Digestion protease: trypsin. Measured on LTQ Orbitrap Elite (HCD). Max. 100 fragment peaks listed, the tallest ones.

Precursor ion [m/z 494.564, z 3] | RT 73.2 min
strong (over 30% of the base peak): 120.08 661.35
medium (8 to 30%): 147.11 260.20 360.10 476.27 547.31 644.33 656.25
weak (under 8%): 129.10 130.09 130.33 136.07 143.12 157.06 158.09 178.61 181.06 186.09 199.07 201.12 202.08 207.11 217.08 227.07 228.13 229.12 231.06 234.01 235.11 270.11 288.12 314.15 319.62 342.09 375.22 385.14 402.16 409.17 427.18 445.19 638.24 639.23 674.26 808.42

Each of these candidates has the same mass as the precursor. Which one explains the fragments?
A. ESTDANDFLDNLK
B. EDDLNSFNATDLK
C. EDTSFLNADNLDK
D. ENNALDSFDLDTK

It is B, EDDLNSFNATDLK. Matching b and y ions: 3 for A, 9 for B, 2 for C and 2 for D.

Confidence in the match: 99%
Explained peaks: 120.08 is imm F; 129.10 is y1-H2O; 130.09 is y1-NH3; 147.11 is y1; 158.09 is internal NA-CO; 186.09 is internal NA; 201.12 is internal DL-CO; 202.08 is internal NS; 207.11 is internal SF-CO; 217.08 is a2; 227.07 is b2-H2O; 228.13 is internal LN; 229.12 is internal DL; 231.06 is internal DD; 235.11 is internal SF; 260.20 is y2; 270.11 is internal ATD-H2O; 288.12 is internal ATD; 342.09 is b3-H2O; 360.10 is b3; 375.22 is y3; 402.16 is internal NATD; 476.27 is y4; 547.31 is y5; 644.33 is y6-NH3; 656.25 is b6-H2O; 661.35 is y6; 674.26 is b6; 808.42 is y7